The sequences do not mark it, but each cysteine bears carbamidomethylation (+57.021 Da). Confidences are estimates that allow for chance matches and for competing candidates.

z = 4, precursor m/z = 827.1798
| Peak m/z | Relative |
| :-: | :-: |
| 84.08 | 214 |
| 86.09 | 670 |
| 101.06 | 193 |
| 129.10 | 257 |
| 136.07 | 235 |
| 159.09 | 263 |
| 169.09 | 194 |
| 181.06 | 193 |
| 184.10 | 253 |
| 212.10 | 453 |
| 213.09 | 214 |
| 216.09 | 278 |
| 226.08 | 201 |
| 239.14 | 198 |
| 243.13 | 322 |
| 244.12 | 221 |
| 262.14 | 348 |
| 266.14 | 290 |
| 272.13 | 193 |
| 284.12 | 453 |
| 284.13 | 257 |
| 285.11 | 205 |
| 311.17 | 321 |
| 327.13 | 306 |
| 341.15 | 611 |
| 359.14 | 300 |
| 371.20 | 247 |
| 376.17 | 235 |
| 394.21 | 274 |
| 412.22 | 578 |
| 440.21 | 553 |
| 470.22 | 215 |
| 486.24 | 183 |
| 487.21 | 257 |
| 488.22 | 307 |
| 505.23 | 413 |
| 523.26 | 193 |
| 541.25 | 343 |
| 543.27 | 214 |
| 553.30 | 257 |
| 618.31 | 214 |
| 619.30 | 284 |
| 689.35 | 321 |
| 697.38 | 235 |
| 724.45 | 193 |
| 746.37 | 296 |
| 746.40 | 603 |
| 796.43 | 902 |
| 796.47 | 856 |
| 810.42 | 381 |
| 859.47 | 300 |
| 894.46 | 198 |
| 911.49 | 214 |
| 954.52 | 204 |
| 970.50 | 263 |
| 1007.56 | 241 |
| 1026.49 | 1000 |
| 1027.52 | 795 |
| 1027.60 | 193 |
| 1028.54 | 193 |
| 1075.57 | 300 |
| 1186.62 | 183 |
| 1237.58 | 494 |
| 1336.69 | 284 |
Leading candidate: DDVRPLNTDPNVLVMPADGVISQLGAIENDK 90%
Mods: none; Intensity explained: 31%; Cleavages seen: 10 of 30; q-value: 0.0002; Protein match: Phosphatidylserine decarboxylase proenzyme (psd, A6TH77); Protein's organism: Klebsiella pneumoniae; Precursor neutral mass: 3304.690 Da; Order not fixed by the main ion series: D1-R4, P5-N7, T8-D9, P10-N11, V12-Q23, E28-N29, D30-K31
Fragment annotation: 262.14: y2; 272.13: int DGV; 284.13: int PAD; 311.17: int PNV; 327.13: int DPN; 341.15: int PADG; 486.24: b4; 487.21: y4-18; 505.23: y4; 618.31: y5; 619.30: b11(2+); 689.35: y6; 746.37: y7; 810.42: b7; 859.47: y8; 970.50: y9-17; 1026.49: b9; 1237.58: b11

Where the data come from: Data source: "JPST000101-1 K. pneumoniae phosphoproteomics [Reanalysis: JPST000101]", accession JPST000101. Sample species: Klebsiella pneumoniae. Phosphoproteomics of bacteria using a phosphopeptide enrichment protocol designed to identify over 1000 phosphopeptides from a single bacterial sample, used to define serine/threonine phosphorylation motifs. Experimental condition: extract: phosphopeptide enrichment. Enzyme used for proteolysis: trypsin. Spectra were acquired on TripleTOF 5600.